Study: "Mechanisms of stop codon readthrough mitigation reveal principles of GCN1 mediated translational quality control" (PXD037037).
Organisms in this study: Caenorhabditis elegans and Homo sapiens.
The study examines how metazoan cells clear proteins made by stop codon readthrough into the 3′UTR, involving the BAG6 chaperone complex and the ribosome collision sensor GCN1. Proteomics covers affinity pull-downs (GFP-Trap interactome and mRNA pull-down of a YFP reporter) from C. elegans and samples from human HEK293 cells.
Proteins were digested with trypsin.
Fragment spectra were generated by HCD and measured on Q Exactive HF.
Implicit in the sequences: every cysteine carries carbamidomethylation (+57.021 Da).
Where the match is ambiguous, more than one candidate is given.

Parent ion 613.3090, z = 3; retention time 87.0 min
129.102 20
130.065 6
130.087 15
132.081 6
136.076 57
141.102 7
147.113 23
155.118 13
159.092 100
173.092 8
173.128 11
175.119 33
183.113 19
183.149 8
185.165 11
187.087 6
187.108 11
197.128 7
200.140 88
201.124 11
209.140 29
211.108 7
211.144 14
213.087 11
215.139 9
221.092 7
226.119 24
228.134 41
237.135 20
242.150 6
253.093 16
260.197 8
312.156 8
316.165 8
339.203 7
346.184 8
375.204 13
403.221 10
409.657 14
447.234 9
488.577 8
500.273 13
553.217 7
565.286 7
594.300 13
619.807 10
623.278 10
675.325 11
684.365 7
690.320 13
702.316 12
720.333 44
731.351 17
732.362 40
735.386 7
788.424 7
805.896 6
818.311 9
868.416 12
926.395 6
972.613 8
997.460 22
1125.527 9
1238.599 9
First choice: NLFPQLQEHHFANSR (firm)
Modified residues: none
Chemical formula: C82H120N26O23
Calculated mass: 1836.9020 Da
Organism: Caenorhabditis elegans
Neutral mass: 1836.905 Da
Assignments:
175.12	y1
200.14	a2
211.11	b2-NH3
228.13	b2
339.20	internal PQL
375.20	b3
447.23	y4
488.58	y12^3
594.30	y5
619.81	y10^2
675.33	y11-NH3^2
731.35	y6
732.36	y12^2
805.90	y13^2
868.42	y7
997.46	y8
1125.53	y9
1238.60	y10